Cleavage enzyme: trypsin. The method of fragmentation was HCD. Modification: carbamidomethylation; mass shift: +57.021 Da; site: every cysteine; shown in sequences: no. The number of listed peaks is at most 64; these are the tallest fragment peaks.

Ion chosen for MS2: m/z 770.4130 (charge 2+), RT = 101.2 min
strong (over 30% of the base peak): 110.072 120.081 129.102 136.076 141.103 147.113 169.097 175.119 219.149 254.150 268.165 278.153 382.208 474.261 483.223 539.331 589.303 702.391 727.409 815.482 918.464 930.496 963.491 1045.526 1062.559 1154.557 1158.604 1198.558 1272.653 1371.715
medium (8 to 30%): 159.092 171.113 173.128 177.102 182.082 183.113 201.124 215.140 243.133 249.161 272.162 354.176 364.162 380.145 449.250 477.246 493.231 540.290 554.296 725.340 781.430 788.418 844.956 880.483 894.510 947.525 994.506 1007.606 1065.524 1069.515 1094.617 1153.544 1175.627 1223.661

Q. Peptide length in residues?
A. Peptide length = 14 residues.

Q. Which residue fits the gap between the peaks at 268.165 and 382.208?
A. The spacing comes out at 114.043. That corresponds to asparagine (N), residue mass 114.043.

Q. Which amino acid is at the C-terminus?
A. Arginine, written R.

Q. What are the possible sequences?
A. PAVNLDDILGTQQR
Confidence in the match: almost certain
Alternatives: none

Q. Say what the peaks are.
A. 141.103 [a2], 169.097 [b2], 175.119 [y1], 254.150 [LGT-H2O internal], 268.165 [b3], 272.162 [LGT internal], 382.208 [b4], 589.303 [y5], 702.391 [y6], 725.340 [b7], 815.482 [y7], 930.496 [y8], 1045.526 [y9], 1158.604 [y10], 1272.653 [y11], 1371.715 [y12]

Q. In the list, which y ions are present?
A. y1, y5, y6, y7, y8, y9, y10, y11 and y12.

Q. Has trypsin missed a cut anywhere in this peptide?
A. Count: 0.

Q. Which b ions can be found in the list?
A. b2, b3, b4 and b7.

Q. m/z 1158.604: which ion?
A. Peak at m/z 1158.604, assigned y10: the last 10 residues (LDDILGTQQR), charge 1+.